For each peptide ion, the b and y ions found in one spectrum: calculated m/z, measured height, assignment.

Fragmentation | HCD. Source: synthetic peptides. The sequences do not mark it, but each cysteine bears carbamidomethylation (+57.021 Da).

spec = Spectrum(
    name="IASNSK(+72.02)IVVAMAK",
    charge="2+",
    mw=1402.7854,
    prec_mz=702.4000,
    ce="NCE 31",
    peak_list={147.113: (53.8, "y1"), 185.128: (100.0, "b2"), 218.150: (59.3, "y2"), 272.160: (34.8, "b3"), 349.190: (31.9, "y3"), 386.203: (14.5, "b4"), 420.228: (65.0, "y4"), 443.256: (1.1, "b8++"), 473.235: (9.4, "b5"), 509.802: (3.1, "y9++"), 519.296: (43.1, "y5"), 610.339: (3.4, "y11++"), 618.364: (53.8, "y6"), 629.347: (2.8, "b12++"), 673.352: (12.7, "b6"), 731.448: (47.0, "y7"), 786.436: (2.6, "b7"), 885.504: (0.6, "b8"), 931.565: (11.6, "y8"), 1018.597: (7.9, "y9"), 1132.639: (4.4, "y10"), 1186.650: (1.1, "b11"), 1219.672: (9.4, "y11"), 1290.709: (3.1, "y12")}
)

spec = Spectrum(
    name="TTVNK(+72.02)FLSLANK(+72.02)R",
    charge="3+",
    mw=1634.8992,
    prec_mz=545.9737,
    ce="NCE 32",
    peak_list={203.103: (11.6, "b2"), 245.143: (4.1, "y3++"), 280.661: (1.8, "y4++"), 302.171: (3.0, "b3"), 308.669: (6.9, "b5++"), 337.203: (7.2, "y5++"), 375.235: (5.9, "y2"), 380.719: (0.2, "y6++"), 382.203: (2.9, "b6++"), 416.214: (2.8, "b4"), 437.261: (1.8, "y7++"), 438.745: (1.6, "b7++"), 482.261: (3.2, "b8++"), 489.278: (40.6, "y3"), 560.315: (100.0, "y4"), 616.330: (22.8, "b5"), 631.343: (3.7, "b11++"), 673.399: (33.3, "y5"), 760.431: (73.2, "y6"), 763.398: (11.7, "b6"), 873.515: (16.2, "y7"), 876.483: (1.7, "b7"), 963.515: (3.9, "b8"), 1020.584: (2.2, "y8"), 1220.700: (0.1, "y9")}
)

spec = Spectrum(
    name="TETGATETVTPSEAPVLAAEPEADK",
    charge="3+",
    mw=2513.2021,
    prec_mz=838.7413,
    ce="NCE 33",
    peak_list={147.113: (4.2, "y1"), 231.098: (19.9, "b2"), 262.140: (6.2, "y2"), 332.145: (7.0, "b3"), 333.177: (11.7, "y3"), 389.167: (1.7, "b4"), 460.204: (11.4, "b5"), 462.219: (2.0, "y4"), 559.272: (100.0, "y5"), 561.251: (7.6, "b6"), 570.301: (9.7, "y11++"), 688.315: (19.9, "y6"), 690.294: (7.8, "b7"), 759.352: (44.2, "y7"), 762.383: (4.1, "y15++"), 791.342: (6.7, "b8"), 830.389: (63.1, "y8"), 890.410: (8.3, "b9"), 943.473: (59.3, "y9"), 991.458: (11.7, "b10"), 1042.542: (13.3, "y10"), 1139.594: (69.7, "y11"), 1210.631: (8.4, "y12"), 1304.585: (2.1, "b13"), 1375.622: (5.0, "b14"), 1523.759: (7.4, "y15"), 1624.807: (1.8, "y16")}
)

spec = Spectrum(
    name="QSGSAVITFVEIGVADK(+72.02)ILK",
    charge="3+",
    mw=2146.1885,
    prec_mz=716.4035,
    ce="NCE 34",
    peak_list={147.113: (14.5, "y1"), 260.197: (12.1, "y2"), 373.281: (6.0, "y3"), 431.188: (7.4, "b5"), 530.257: (12.8, "b6"), 573.397: (14.6, "y4"), 643.341: (8.9, "b7"), 688.424: (20.0, "y5"), 744.389: (9.2, "b8"), 759.461: (37.2, "y6"), 858.529: (18.2, "y7"), 891.457: (14.3, "b9"), 915.551: (100.0, "y8"), 1028.635: (25.9, "y9"), 1119.568: (6.0, "b11"), 1157.678: (20.6, "y10"), 1256.746: (5.2, "y11")}
)

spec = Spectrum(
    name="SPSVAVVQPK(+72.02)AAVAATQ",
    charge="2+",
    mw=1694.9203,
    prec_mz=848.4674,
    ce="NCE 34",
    peak_list={147.076: (70.4, "y1"), 185.092: (19.1, "b2"), 248.124: (100.0, "y2"), 272.124: (12.4, "b3"), 319.161: (8.2, "y3"), 371.193: (19.7, "b4"), 390.198: (7.5, "y4"), 442.230: (41.4, "b5"), 533.301: (23.4, "b10++"), 541.298: (55.2, "b6"), 568.819: (25.9, "b11++"), 604.338: (14.0, "b12++"), 640.366: (32.6, "b7"), 768.425: (43.9, "b8"), 928.510: (11.9, "y9"), 1065.594: (6.1, "b10"), 1136.631: (8.0, "b11"), 1207.668: (18.1, "b12")}
)

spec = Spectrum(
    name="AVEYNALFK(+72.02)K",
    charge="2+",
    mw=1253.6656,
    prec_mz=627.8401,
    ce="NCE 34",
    peak_list={147.113: (24.0, "y1"), 171.113: (100.0, "b2"), 300.155: (34.7, "b3"), 347.229: (79.7, "y2"), 494.297: (92.1, "y3"), 577.262: (2.1, "b5"), 607.381: (46.9, "y4"), 648.299: (4.1, "b6"), 678.419: (47.3, "y5"), 792.461: (59.7, "y6"), 955.525: (62.9, "y7"), 1084.567: (79.1, "y8")}
)

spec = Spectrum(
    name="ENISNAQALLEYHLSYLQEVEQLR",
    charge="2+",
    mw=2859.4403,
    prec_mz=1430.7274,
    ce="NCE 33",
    peak_list={175.119: (38.7, "y1"), 244.093: (29.5, "b2"), 288.203: (14.5, "y2"), 357.177: (10.9, "b3"), 416.262: (19.0, "y3"), 545.304: (14.0, "y4"), 629.289: (16.5, "b6"), 644.373: (26.7, "y5"), 757.348: (9.4, "b7"), 773.415: (17.2, "y6"), 828.385: (16.3, "b8"), 901.474: (19.6, "y7"), 1014.558: (29.4, "y8"), 1177.621: (28.3, "y9"), 1264.653: (63.8, "y10"), 1377.737: (52.6, "y11"), 1514.796: (100.0, "y12"), 1677.859: (45.6, "y13"), 1806.902: (31.8, "y14"), 1919.986: (24.8, "y15")}
)

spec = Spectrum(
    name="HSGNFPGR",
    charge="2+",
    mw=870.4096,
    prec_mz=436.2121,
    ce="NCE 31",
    peak_list={175.119: (31.1, "y1"), 225.098: (45.3, "b2"), 232.140: (0.7, "y2"), 282.120: (1.5, "b3"), 320.646: (0.6, "b6++"), 329.193: (12.0, "y3"), 367.683: (1.2, "y7++"), 396.163: (1.3, "b4"), 476.262: (6.5, "y4"), 543.231: (7.2, "b5"), 590.305: (4.8, "y5"), 640.284: (0.8, "b6"), 647.326: (58.5, "y6"), 697.305: (1.8, "b7"), 734.358: (100.0, "y7")}
)

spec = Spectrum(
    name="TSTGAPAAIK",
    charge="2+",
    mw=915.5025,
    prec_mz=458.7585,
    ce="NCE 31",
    peak_list={147.113: (40.2, "y1"), 189.087: (64.3, "b2"), 250.166: (17.3, "y5++"), 260.197: (13.5, "y2"), 285.684: (6.0, "y6++"), 290.135: (3.1, "b3"), 314.195: (4.0, "y7++"), 331.234: (13.1, "y3"), 347.156: (2.3, "b4"), 364.719: (6.0, "y8++"), 402.271: (3.1, "y4"), 408.235: (0.6, "y9++"), 499.324: (88.3, "y5"), 570.361: (21.6, "y6"), 586.283: (0.6, "b7"), 627.382: (100.0, "y7"), 728.430: (92.7, "y8"), 815.462: (15.2, "y9")}
)

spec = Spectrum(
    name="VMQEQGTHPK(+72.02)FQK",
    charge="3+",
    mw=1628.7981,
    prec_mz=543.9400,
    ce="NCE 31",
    peak_list={138.089: (0.4, "y2++"), 147.113: (37.0, "y1"), 231.116: (38.8, "b2"), 275.171: (14.7, "y2"), 359.175: (8.2, "b3"), 360.208: (11.6, "y5++"), 422.240: (22.2, "y3"), 428.737: (6.4, "y6++"), 456.206: (0.3, "b8++"), 479.261: (3.8, "y7++"), 488.217: (0.9, "b4"), 507.772: (22.6, "y8++"), 571.801: (15.1, "y9++"), 604.790: (1.1, "b10++"), 616.276: (0.2, "b5"), 622.356: (7.1, "y4"), 636.323: (45.7, "y10++"), 678.324: (0.3, "b11++"), 700.352: (31.1, "y11++"), 719.409: (100.0, "y5"), 765.872: (34.2, "y12++"), 856.468: (16.8, "y6"), 911.404: (0.6, "b8"), 957.515: (5.5, "y7"), 1008.457: (0.1, "b9"), 1014.537: (23.7, "y8"), 1142.595: (5.5, "y9"), 1208.573: (0.9, "b10"), 1271.638: (6.3, "y10"), 1399.696: (0.2, "y11")}
)